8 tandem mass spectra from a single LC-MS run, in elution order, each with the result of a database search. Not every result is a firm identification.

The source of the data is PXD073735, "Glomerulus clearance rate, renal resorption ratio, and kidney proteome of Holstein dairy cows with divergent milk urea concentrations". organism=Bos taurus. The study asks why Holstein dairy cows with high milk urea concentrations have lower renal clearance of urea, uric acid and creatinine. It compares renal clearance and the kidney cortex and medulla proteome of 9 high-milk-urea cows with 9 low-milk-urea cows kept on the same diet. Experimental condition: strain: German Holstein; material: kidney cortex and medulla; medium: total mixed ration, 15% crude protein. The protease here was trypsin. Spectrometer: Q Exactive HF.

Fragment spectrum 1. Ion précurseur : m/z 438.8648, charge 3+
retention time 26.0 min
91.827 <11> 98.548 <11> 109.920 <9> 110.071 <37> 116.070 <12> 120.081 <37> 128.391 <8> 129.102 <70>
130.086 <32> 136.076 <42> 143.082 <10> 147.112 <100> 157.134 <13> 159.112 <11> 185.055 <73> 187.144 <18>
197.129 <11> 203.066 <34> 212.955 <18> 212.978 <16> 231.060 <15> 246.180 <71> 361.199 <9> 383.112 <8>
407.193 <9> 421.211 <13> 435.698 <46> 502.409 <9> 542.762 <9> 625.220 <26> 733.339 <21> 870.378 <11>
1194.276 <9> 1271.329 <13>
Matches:
1. DDTIHE(me)NDDVK (0.75)
2. DDTIHEND(me)DVK (0.05)
The fragments leave the site open.
Protein match: Cytochrome b-c1 complex subunit 7 (UQCRB, P00129)
Organism: Bos taurus
Precursor neutral mass: 1313.573 Da
Peak labels (best match):
immonium H	110.071
y1-H2O	129.102
y1-NH3	130.086
y1	147.112
a2	203.066
b2	231.060
y2	246.180
y7^2	435.698
y9^2	542.762
y6	733.339

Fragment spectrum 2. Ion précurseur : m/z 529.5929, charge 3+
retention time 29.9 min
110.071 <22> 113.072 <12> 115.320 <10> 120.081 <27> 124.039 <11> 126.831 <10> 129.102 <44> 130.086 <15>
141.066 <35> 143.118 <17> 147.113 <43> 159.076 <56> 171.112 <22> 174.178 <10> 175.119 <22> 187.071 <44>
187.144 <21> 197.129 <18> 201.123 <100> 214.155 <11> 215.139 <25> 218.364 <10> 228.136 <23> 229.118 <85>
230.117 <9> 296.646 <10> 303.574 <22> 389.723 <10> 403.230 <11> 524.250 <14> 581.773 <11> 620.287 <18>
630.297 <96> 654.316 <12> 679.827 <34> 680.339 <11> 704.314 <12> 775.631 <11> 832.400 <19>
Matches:
1. DLVPDNTKN(deam)ADNAAK (0.85)
2. DLVPDNTKNADN(deam)AAK (0.05)
The fragments leave the site open.
Modified residues: deamidation on N9
Bonds covered: 9 of 14
Protein match: RNA transcription, translation and transport factor protein (RTRAF, A0AAA9SEF9)
Organism: Bos taurus
Precursor neutral mass: 1585.757 Da
Peak labels (best match):
y1-H2O	129.102
y1-NH3	130.086
y1	147.113
int(N(deam)A-CO)	159.076
int(N(deam)A)	187.071
int(VP)	197.129
a2	201.123
b2	229.118
y4	403.230
y10^2	524.250
y11^2	581.773
y12^2	630.297
b6	654.316
y13^2	679.827
y7	704.314
y8	832.400

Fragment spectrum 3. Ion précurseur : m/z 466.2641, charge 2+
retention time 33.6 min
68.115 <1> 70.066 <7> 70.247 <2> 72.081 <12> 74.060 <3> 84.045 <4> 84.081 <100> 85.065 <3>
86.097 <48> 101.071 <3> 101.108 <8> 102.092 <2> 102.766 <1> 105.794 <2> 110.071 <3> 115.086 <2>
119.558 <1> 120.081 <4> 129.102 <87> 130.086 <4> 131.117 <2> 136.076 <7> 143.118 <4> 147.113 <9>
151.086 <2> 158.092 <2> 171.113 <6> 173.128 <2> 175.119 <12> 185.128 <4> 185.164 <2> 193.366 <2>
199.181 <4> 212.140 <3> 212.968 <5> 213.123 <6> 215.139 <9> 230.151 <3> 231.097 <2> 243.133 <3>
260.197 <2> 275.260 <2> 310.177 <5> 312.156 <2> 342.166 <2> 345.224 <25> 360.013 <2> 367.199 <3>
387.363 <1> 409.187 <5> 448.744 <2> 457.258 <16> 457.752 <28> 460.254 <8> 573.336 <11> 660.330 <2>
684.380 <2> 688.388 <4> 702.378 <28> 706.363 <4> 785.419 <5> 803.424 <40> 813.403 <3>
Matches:
1. KTESQKT(-h2o)K (0.40)
2. KTES(-h2o)QKTK (0.35)
The fragments leave the site open.
Precursor neutral mass: 930.514 Da
Peak labels (best match):
immonium T	74.060
immonium E-H2O	84.045
immonium K-NH3	84.081
immonium Q	101.071
a1	101.108
y1-H2O	129.102
y1-NH3	130.086
y1	147.113
b2-H2O	212.140
b2-NH3	213.123
b2	230.151
b3-NH3	342.166
p-H2O^2	457.258
p-NH3^2	457.752
y5	573.336
b6	702.378
b7	785.419
y7	803.424

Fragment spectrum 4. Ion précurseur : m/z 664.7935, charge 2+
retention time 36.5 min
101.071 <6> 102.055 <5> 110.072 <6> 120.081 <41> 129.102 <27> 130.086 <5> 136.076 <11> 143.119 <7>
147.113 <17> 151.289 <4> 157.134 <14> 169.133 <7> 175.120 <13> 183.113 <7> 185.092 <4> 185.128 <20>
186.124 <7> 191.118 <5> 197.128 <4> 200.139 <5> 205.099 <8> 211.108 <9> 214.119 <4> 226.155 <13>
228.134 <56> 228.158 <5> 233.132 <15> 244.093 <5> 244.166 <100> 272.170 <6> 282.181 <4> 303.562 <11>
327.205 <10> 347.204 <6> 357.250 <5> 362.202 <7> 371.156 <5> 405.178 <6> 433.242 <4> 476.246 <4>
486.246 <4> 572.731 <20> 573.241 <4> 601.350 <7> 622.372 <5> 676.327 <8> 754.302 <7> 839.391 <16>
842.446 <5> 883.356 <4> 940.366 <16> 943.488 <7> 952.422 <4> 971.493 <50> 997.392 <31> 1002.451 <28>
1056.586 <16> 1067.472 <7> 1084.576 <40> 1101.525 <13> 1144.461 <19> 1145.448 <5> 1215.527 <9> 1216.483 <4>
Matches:
1. IAFGGEM(diox)DEATR (0.90)
Modified residues: dioxidation on M7
Bonds covered: 8 of 11
Protein match: Aldehyde dehydrogenase family 3 member A2 (ALDH3A2, A0A3Q1LJ52)
Organism: Bos taurus
Precursor neutral mass: 1327.572 Da
Peak labels:
immonium E	102.055
immonium F	120.081
a2	157.134
y1	175.120
b2	185.128
int(GGE)	244.093
y3	347.204
y4	476.246
y10^2	572.731
y6	754.302
y7	883.356
y8	940.366
y9	997.392
y10	1144.461

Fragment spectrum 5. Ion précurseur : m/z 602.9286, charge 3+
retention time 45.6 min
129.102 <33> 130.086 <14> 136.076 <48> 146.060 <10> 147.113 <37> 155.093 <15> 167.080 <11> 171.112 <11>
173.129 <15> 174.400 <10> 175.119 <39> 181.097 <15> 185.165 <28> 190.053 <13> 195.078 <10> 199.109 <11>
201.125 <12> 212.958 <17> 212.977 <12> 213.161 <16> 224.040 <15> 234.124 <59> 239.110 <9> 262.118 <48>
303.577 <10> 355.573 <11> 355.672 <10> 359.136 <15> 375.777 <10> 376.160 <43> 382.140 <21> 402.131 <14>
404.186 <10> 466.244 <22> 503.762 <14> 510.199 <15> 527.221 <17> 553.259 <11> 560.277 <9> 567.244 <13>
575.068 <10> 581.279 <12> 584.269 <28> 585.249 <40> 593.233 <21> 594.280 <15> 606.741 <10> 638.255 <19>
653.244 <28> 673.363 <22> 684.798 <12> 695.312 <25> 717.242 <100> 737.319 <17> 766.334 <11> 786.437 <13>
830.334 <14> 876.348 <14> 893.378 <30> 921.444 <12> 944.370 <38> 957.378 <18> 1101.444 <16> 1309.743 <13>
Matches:
1. YW(diox)QQVIDM(ox)NDYQR (0.90)
Modified residues: dioxidation on W2 and oxidation on M8
Bonds covered: 9 of 12
Protein match: UDP-glucose 6-dehydrogenase (UGDH, P12378)
Organism: Bos taurus
Precursor neutral mass: 1805.764 Da
Peak labels:
immonium Y	136.076
y1	175.119
b2	382.140
y3	466.244
b3	510.199
y8-NH3^2	527.221
y4	581.279
b4	638.255
y5	695.312
b5	737.319
y7-CH4SO	893.378
y7	957.378

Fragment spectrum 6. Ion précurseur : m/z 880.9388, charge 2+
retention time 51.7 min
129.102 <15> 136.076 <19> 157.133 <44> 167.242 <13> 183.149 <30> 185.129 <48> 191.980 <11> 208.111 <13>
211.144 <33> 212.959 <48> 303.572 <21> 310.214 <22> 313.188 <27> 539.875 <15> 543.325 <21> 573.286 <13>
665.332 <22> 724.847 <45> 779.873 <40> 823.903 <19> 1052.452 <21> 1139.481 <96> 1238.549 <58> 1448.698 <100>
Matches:
1. ALQPIVSEEEW(diox)AQTK (0.35)
Precursor neutral mass: 1759.863 Da
Peak labels:
y1-H2O	129.102
a2	157.133
int(PI-CO)	183.149
b2	185.129
int(PI)	211.144
int(PIV)	310.214
b3	313.188
y5	665.332
y12^2	724.847
y13-H2O^2	779.873
y8	1052.452
y9	1139.481
y10	1238.549
y12	1448.698

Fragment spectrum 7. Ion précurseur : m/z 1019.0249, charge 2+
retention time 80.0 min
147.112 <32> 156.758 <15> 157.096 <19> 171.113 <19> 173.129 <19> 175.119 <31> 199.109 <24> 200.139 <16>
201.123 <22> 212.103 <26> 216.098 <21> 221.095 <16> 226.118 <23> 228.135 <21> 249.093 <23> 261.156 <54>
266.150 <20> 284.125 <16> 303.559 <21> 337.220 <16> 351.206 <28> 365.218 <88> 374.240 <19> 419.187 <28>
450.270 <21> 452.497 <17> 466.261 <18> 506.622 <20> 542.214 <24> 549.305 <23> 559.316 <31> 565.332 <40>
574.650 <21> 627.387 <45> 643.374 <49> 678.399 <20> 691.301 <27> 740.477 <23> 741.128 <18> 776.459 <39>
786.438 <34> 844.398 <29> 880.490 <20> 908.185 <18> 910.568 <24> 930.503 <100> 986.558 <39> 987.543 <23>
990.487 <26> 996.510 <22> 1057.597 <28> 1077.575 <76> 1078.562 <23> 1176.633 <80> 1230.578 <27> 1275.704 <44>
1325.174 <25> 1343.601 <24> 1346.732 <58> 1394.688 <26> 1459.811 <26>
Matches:
1. M(ox)TNTNLAVVFGPNLLW(diox)AK (0.90)
Modified residues: oxidation on M1 and dioxidation on W16
Bonds covered: 9 of 17
Protein match: Rho GTPase activating protein 1 (ARHGAP1, A0AAA9SMB1)
Organism: Bos taurus
Precursor neutral mass: 2036.035 Da
Peak labels:
y1	147.112
y2-H2O	200.139
y2-NH3	201.123
a2	221.095
b2	249.093
y3-NH3	419.187
y4	549.305
b6	691.301
b8-NH3	844.398
y8	930.503
y9	1077.575
y10	1176.633
y11	1275.704
y12	1346.732
y13	1459.811

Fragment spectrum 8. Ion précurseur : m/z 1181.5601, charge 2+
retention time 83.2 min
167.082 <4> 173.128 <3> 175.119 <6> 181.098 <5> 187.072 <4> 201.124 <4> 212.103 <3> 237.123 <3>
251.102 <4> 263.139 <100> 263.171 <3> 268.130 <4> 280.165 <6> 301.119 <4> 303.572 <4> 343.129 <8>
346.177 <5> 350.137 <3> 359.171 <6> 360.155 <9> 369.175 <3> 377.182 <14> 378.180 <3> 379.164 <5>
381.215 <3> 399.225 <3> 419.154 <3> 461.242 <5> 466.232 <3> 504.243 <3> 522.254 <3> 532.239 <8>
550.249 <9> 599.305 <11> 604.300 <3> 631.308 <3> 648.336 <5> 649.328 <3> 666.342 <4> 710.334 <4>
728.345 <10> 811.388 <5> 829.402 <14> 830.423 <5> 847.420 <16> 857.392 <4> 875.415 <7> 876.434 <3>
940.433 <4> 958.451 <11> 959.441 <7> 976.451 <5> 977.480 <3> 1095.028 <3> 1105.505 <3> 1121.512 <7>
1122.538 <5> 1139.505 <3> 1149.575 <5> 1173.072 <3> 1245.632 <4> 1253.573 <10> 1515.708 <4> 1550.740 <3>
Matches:
1. YSIGEPTVPSTIAEEFTYNPF (0.90)
Modified residues: none
Bonds covered: 6 of 20
Protein match: Hydroxyacylglutathione hydrolase, mitochondrial (HAGH, Q3B7M2)
Organism: Bos taurus
Precursor neutral mass: 2361.106 Da
Peak labels:
int(SI-CO)	173.128
int(GE)	187.072
int(SI)	201.124
int(NP)	212.103
b2	251.102
y2	263.139
b3-H2O	346.177
y3-H2O	359.171
y3-NH3	360.155
y3	377.182
int(TYN)	379.164
int(PSTI)	399.225
a5	522.254
b5-H2O	532.239
b5	550.249
int(PSTIAE)	599.305
b8-H2O	829.402
b8	847.420
b12	1245.632
y13	1515.708